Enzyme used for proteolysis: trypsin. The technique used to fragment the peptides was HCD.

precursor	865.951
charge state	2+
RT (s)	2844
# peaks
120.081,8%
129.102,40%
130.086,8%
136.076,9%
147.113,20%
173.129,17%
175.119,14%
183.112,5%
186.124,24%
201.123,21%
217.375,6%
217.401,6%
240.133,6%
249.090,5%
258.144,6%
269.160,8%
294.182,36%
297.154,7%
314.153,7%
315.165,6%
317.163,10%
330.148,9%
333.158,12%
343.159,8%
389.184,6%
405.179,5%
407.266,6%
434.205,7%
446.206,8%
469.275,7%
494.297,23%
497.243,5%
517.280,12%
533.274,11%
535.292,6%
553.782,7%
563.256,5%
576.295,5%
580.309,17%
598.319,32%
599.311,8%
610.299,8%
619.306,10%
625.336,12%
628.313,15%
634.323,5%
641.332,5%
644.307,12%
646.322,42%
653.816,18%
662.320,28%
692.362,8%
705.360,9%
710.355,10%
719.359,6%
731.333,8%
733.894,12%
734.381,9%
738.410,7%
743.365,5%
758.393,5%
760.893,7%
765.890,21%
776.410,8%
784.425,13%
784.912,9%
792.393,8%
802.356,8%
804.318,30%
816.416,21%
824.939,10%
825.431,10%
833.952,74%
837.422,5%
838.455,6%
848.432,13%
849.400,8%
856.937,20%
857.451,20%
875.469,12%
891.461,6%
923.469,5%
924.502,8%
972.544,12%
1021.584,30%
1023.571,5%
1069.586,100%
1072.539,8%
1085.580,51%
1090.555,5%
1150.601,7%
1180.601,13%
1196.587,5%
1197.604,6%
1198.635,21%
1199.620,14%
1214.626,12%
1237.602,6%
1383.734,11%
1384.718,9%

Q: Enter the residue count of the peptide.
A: A total of 15 residues.

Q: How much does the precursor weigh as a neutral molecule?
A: Take the m/z, subtract 1.00728, multiply what remains by 2, and you get 1729.887 Da.

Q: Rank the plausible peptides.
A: VTM[Oxidation]GKEPPHLMSIFK
Match confidence: 0.99

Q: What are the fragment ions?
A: y9 (1069.586); parent-CH4SO²⁺ (833.952); y1-H2O (129.102); y2 (294.182); b6-CH4SO (598.319); b6 (662.320); int. GK (186.124); y4 (494.297); y14²⁺ (816.416); y10 (1198.635); b2 (201.123); y13²⁺ (765.890); parent-NH3²⁺ (857.451); y1 (147.113); parent-H2O²⁺ (856.937); b12-H2O²⁺ (653.816); a2 (173.129); y10-H2O (1180.601); y8 (972.544); y13-CH4SO²⁺ (733.894); int. M[Oxidation]GK (333.158); b6-H2O (644.307); y5 (625.336); y7 (875.469); y12 (1383.734); b5 (533.274); b13-H2O²⁺ (710.355); b11²⁺ (619.306); b3-H2O (330.148); immonium F (120.081); y1-NH3 (130.086); b11-H2O²⁺ (610.299); int. TM[Oxidation]GK (434.205); b5-CH4SO (469.275); int. GKE-H2O (297.154); b10²⁺ (553.782); y6 (738.410); y9²⁺ (535.292); int. KE (258.144); y3 (407.266); int. GKE (315.165); b11 (1237.602); int. KE-H2O (240.133); b13²⁺ (719.359); b2-H2O (183.112); int. PPHLM (576.295); int. TM[Oxidation] (249.090); a6 (634.323); b4 (405.179); b9²⁺ (497.243)

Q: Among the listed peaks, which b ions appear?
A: b2, b4, b5, b6, b9, b10, b11 and b13.

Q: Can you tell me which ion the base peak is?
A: At m/z 1069.586: y9, corresponding to the last 9 residues (PPHLMSIFK), charge 1+.

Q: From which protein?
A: Villin-1 (Vil1, Q62468), residues 479 to 493.

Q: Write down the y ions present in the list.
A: y1, y2, y3, y4, y5, y6, y7, y8, y9, y10, y12, y13 and y14.